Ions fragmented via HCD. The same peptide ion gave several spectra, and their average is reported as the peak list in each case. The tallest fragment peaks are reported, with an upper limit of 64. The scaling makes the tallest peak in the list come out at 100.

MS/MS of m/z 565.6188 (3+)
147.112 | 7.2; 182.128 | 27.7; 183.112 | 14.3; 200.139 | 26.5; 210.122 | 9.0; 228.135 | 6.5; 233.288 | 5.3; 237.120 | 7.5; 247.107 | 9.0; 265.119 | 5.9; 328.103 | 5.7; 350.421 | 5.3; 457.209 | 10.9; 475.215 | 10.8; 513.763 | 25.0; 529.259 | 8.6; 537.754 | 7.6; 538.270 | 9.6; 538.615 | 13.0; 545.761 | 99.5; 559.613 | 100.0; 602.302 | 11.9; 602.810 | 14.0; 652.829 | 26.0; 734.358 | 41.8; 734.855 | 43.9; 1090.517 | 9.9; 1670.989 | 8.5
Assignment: QVYTLPPSREEM[Oxidation]TK
Probability: 80%
Lower-ranked matches: something unlisted, probability 20%
Peak assignments:
147.112 | 7.2 "y1"; 182.128 | 27.7 "?"; 183.112 | 14.3 "?"; 200.139 | 26.5 "a2"; 210.122 | 9.0 "b2-H2O"; 228.135 | 6.5 "b2"; 233.288 | 5.3 "?"; 237.120 | 7.5 "int. YT-CO"; 247.107 | 9.0 "int. YT-H2O"; 265.119 | 5.9 "int. YT"; 328.103 | 5.7 "?"; 350.421 | 5.3 "?"; 457.209 | 10.9 "?"; 475.215 | 10.8 "b4-NH3"; 513.763 | 25.0 "y9-CH4SO²⁺"; 529.259 | 8.6 "?"; 537.754 | 7.6 "?"; 538.270 | 9.6 "?"; 538.615 | 13.0 "?"; 545.761 | 99.5 "y9²⁺"; 559.613 | 100.0 "precursor-H2O³⁺"; 602.302 | 11.9 "y10²⁺"; 602.810 | 14.0 "y10²⁺ 13C"; 652.829 | 26.0 "y11²⁺"; 734.358 | 41.8 "y12²⁺"; 734.855 | 43.9 "y12²⁺ 13C"; 1090.517 | 9.9 "y9"; 1670.989 | 8.5 "?"